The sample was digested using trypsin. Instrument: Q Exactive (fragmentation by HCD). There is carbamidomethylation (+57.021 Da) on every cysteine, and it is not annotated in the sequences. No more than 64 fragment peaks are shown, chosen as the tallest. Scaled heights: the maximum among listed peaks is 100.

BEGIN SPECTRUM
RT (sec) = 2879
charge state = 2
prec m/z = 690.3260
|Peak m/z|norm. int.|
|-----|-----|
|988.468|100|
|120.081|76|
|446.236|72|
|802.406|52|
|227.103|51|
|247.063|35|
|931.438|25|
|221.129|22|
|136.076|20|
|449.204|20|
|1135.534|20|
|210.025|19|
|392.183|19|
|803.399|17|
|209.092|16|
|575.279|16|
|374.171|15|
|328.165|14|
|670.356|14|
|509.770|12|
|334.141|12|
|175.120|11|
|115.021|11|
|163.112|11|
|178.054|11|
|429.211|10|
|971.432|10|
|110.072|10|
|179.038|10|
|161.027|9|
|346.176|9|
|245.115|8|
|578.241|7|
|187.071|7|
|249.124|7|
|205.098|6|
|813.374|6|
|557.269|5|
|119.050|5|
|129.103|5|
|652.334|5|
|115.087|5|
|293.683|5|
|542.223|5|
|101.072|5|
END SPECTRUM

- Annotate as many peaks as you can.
  175.120 = y1 | 446.236 = y4 | 575.279 = y5 | 802.406 = y7 | 931.438 = y8 | 988.468 = y9 | 1135.534 = y10 | 245.115 = b2 | 392.183 = b3 | 449.204 = b4 | 578.241 = b5 | 429.211 = y4-NH3 | 557.269 = y5-H2O | 971.432 = y9-NH3 | 227.103 = b2-H2O | 374.171 = b3-H2O | 187.071 = int GE | 205.098 = int FG | 221.129 = int TF-CO | 249.124 = int TF | 334.141 = int FGE | 120.081 = immonium F

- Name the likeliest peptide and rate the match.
  [Acetyl]-TTFGEINEPSSR 99%

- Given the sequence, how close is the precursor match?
  With a calculated m/z of 690.3255, the error comes to +0.7 ppm.